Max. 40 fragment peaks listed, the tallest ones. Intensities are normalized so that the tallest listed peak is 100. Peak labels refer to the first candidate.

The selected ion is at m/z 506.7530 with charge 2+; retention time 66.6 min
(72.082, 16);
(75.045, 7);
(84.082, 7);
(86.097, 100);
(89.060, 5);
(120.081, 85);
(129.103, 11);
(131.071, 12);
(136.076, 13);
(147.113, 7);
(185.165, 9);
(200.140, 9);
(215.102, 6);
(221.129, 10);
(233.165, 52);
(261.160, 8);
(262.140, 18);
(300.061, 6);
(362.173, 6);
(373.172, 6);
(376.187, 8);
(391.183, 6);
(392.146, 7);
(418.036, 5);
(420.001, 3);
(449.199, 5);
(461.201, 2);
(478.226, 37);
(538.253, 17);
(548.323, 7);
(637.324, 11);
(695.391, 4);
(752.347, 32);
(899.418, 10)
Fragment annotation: 147.113 = y1, 262.140 = y2, 391.183 = y3, 538.253 = y4, 637.324 = y5, 752.347 = y6, 899.418 = y7, 261.160 = b2, 376.187 = b3, 129.103 = y1-H2O, 373.172 = y3-H2O, 233.165 = a2, 215.102 = int. DV, 362.173 = int. FDV, 392.146 = int. FED, 72.082 = immonium V, 84.082 = immonium K-NH3, 86.097 = immonium L/I, 120.081 = immonium F
Proposed sequence: LFDVFEDK
ID confidence: confident
Competing matches: none found
Modified residues: none
Elemental formula: C48H69N9O15
Calculated mass: 1011.4913 Da
Precursor mass error: +0.1 ppm
Intensity explained: 76%
Bond coverage: 7 of 7
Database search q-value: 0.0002
From protein: Calcium-dependent protein kinase 1 (CDPK1, P62344)
Order taken from the database: none

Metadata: The sample was prepared from Plasmodium falciparum 3D7. The sample: strain: 3D7. The digestion used trypsin. The instrument was Q Exactive HF-X, and the fragmentation method was HCD.